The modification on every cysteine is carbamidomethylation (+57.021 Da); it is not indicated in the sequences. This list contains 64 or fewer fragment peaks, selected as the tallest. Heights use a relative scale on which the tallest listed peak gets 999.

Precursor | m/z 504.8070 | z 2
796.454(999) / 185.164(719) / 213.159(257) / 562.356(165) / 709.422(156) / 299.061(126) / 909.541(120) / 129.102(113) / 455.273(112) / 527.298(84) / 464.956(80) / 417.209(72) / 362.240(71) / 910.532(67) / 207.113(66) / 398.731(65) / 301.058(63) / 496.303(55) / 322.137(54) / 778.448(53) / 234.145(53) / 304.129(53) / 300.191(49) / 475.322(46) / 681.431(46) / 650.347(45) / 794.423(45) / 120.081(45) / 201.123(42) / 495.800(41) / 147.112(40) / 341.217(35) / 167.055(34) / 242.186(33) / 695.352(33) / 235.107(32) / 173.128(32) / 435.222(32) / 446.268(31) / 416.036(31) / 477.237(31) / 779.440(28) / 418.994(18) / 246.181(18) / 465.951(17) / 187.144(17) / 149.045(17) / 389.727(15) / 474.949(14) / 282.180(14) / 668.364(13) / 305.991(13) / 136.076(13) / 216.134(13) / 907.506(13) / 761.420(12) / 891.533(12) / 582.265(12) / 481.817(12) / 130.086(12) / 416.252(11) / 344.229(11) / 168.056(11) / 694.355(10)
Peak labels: y1 at 147.112, y2 at 234.145, y3 at 362.240, y4 at 475.322, y5 at 562.356, y6 at 709.422, y7 at 796.454, y7++ at 398.731, y8 at 909.541, y8++ at 455.273, b2 at 213.159, b3 at 300.191, y1-H2O at 129.102, y1-NH3 at 130.086, y2-H2O at 216.134, y3-H2O at 344.229, y7-H2O at 778.448, y7-H2O++ at 389.727, y8-H2O at 891.533, y8-H2O++ at 446.268, b3-H2O at 282.180, a2 at 185.164, prec-H2O++ at 495.800, internal LS-CO at 173.128, internal LS at 201.123, internal SF-CO at 207.113, internal SF at 235.107, internal LK at 242.186, internal SFS-H2O at 304.129, internal SFS at 322.137, internal SLKS at 416.252, internal LSFS at 435.222, imm(F) at 120.081
Rank 1: VLSFSLKSK (99%)
Monoisotopic mass: 1007.6015 Da; Precursor error: -2.1 ppm; Backbone bonds with an ion: 8 of 8; Source protein: 2'-5'-oligoadenylate synthase 2 (OAS2, P29728); Organism: Homo sapiens; Measured neutral mass: 1007.599 Da; Order not fixed by the main ion series: none

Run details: The sample under study is from Homo sapiens. The digest was prepared with trypsin. Frag. method: HCD.